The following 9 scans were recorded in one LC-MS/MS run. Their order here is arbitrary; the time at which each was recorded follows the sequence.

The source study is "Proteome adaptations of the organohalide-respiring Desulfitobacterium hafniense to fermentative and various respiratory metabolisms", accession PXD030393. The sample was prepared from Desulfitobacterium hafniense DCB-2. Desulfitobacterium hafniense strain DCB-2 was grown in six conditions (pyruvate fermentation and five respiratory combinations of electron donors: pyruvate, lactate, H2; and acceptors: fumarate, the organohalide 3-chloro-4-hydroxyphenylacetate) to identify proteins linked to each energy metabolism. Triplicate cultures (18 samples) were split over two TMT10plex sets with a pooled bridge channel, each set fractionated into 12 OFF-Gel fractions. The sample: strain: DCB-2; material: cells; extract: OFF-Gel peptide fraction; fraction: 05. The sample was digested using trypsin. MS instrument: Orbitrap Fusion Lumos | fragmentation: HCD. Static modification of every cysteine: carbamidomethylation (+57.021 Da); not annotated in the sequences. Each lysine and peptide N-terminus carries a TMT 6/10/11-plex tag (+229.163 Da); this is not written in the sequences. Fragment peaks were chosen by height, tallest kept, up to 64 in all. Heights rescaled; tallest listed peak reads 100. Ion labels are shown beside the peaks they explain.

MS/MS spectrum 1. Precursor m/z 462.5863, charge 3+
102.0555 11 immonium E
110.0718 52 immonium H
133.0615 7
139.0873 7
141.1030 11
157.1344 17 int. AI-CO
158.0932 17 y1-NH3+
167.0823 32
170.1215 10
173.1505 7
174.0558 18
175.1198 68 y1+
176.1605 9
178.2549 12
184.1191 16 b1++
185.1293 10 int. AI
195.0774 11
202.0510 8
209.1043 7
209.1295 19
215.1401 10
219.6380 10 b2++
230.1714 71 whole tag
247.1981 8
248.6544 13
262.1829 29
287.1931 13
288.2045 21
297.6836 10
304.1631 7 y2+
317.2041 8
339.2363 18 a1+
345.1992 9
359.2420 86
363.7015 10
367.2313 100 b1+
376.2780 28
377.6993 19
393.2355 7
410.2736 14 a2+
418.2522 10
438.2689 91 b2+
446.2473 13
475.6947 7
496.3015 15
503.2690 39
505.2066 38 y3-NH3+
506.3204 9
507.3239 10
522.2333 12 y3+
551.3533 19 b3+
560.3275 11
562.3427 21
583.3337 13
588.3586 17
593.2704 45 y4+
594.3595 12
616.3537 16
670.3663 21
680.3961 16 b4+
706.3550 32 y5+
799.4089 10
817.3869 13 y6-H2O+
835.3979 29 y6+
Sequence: HAIELAW[Dioxidation]ER (fairly high)
Recorded at 72.1 min

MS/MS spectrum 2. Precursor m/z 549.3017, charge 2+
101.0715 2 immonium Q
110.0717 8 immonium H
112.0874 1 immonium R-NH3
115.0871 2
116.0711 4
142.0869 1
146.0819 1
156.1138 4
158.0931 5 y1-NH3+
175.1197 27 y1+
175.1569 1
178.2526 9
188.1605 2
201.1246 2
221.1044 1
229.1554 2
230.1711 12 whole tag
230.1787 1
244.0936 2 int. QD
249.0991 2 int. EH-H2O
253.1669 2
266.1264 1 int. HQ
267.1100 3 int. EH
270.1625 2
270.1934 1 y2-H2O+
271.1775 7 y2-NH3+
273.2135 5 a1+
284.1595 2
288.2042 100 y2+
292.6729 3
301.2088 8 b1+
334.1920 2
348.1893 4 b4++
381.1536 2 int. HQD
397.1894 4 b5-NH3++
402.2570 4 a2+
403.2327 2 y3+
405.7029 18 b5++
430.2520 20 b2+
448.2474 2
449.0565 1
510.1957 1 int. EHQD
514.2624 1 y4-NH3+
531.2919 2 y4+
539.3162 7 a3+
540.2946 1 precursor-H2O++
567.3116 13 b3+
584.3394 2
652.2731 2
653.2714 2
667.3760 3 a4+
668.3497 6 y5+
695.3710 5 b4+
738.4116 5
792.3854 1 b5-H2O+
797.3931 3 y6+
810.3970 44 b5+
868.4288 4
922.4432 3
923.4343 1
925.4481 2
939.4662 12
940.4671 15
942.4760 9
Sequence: AEHQDIR (high)
Recorded at 37.0 min

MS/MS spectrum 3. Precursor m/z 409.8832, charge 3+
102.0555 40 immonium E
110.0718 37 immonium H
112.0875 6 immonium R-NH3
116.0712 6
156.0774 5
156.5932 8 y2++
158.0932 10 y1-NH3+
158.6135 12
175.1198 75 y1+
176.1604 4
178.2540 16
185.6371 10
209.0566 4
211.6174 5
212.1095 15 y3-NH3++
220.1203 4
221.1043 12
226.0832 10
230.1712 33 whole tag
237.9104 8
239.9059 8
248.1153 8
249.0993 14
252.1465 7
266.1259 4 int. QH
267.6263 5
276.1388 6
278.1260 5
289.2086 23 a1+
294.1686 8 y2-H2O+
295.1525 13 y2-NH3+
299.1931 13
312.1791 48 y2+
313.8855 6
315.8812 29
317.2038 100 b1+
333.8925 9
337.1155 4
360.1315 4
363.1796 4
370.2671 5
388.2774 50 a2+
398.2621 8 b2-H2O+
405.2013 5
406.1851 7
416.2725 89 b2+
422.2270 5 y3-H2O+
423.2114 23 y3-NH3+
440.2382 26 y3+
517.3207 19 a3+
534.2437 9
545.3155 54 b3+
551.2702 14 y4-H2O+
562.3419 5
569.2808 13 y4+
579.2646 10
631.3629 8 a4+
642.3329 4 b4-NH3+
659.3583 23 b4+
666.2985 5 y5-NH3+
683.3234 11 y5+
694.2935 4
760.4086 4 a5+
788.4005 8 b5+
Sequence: SVENQ[Deamidated]QHR (high)
Recorded at 34.2 min

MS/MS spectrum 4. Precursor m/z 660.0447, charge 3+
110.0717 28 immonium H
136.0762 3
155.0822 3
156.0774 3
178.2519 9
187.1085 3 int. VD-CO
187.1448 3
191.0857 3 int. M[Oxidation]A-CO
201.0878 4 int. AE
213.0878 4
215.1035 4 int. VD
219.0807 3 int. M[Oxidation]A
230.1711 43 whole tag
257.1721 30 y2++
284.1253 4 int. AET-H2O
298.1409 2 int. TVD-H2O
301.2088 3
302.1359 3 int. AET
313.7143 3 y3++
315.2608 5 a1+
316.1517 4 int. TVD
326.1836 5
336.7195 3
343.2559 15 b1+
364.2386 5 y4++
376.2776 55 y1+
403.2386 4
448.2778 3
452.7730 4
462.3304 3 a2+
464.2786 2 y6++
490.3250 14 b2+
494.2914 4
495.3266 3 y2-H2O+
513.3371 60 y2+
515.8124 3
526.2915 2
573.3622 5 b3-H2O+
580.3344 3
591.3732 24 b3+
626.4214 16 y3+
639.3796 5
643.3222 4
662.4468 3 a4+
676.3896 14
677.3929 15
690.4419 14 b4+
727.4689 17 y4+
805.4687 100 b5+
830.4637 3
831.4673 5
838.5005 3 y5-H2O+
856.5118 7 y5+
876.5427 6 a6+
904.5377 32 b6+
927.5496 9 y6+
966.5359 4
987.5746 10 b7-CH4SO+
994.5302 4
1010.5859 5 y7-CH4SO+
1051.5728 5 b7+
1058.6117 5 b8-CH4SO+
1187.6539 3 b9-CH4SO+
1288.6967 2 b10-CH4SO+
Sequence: LFTVDVM[Oxidation]AETLHK (high)
Recorded at 96.2 min

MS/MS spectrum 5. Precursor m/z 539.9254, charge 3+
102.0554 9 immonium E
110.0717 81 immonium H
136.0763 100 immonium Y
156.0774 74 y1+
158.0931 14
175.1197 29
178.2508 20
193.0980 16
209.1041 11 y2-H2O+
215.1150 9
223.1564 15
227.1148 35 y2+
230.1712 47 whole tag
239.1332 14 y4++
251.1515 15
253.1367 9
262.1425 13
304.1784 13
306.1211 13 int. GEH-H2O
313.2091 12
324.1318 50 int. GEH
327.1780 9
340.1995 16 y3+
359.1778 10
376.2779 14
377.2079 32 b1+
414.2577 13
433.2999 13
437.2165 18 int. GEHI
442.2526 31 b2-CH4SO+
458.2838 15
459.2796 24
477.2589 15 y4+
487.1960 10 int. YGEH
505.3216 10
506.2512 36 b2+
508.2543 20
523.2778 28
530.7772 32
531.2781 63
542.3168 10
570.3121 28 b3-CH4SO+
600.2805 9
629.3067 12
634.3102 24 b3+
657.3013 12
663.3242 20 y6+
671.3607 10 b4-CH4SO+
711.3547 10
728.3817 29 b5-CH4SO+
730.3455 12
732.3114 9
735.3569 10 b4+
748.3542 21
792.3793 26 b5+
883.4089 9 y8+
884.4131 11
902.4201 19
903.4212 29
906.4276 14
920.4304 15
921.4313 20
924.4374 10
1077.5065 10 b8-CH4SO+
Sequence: M[Oxidation]EQTGYGEHIAH (high)
Recorded at 49.6 min

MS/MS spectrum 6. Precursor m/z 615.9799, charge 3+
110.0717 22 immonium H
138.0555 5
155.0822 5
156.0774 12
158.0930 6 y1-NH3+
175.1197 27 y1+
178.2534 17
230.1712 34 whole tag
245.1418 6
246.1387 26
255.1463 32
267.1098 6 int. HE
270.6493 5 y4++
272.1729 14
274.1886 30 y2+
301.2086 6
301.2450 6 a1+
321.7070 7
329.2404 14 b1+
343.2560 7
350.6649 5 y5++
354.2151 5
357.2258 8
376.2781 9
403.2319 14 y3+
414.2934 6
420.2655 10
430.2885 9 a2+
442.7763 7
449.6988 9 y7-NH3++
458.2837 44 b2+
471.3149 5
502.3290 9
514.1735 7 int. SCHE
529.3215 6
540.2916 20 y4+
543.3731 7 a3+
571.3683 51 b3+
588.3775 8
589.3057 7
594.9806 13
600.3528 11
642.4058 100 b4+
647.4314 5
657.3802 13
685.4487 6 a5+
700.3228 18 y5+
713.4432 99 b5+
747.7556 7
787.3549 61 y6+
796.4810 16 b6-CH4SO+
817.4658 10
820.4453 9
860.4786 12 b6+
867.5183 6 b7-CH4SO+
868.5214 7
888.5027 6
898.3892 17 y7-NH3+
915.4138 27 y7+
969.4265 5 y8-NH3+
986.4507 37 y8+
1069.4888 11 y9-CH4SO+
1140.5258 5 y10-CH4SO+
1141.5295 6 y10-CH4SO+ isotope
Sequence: VQ[Deamidated]LAAM[Oxidation]AQSCHEVR (high)
Recorded at 63.8 min

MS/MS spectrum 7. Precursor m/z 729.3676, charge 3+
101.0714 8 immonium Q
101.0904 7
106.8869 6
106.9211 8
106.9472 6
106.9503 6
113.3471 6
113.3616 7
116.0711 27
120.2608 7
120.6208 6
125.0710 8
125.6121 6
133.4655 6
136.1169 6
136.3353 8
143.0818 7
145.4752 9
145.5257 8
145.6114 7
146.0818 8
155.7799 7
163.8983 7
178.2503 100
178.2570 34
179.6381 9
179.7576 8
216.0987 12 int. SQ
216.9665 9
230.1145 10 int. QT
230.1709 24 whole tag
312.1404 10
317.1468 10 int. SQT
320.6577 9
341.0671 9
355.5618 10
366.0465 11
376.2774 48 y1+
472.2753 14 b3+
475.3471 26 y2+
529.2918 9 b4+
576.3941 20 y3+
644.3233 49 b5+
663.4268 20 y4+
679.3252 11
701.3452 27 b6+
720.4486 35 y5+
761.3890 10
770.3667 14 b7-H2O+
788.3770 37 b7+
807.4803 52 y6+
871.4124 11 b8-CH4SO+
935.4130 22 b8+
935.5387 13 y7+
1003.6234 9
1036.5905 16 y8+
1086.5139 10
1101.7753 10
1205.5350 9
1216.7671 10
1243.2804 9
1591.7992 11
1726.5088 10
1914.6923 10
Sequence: GANGDGSM[Oxidation]SQTQSGSTVK (high)
Recorded at 49.9 min

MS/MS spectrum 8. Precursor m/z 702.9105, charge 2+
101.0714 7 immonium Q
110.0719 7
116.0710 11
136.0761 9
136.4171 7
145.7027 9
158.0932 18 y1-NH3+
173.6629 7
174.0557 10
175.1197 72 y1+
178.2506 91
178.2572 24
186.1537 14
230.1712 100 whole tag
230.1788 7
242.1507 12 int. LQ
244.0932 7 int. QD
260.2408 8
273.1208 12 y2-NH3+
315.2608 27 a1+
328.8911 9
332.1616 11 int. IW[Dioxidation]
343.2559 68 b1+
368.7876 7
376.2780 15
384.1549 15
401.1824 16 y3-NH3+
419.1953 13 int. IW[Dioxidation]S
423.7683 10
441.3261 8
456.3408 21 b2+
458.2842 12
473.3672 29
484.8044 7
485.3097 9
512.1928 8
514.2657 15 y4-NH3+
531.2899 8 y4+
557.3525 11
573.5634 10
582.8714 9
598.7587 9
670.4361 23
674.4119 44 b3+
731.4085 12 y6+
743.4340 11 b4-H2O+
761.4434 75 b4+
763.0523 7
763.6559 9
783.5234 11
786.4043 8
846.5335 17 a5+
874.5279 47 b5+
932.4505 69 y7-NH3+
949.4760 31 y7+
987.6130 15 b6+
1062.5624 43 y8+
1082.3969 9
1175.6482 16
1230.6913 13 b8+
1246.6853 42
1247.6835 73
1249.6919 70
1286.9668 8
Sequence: LIW[Dioxidation]SILQDR (fairly high)
Recorded at 110.9 min

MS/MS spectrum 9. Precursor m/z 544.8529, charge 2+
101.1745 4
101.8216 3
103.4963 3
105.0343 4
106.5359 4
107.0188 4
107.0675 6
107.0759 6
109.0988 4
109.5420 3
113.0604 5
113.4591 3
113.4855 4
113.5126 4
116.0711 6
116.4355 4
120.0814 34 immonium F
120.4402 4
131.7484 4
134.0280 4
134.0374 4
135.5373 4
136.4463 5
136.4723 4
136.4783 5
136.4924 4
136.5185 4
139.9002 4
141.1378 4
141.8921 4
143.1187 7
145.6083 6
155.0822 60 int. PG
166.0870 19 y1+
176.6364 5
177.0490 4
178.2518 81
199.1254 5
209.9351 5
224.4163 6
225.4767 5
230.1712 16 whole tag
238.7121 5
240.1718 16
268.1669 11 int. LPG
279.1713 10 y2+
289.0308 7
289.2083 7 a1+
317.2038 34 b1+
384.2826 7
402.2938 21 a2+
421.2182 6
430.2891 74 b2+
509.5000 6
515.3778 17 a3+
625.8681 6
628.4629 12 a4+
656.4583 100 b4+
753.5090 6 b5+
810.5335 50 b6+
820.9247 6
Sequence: SILLPGIF (fairly high); else SIILPGIF (very low)
The sequence fits with Ile and with Leu.
Recorded at 129.2 min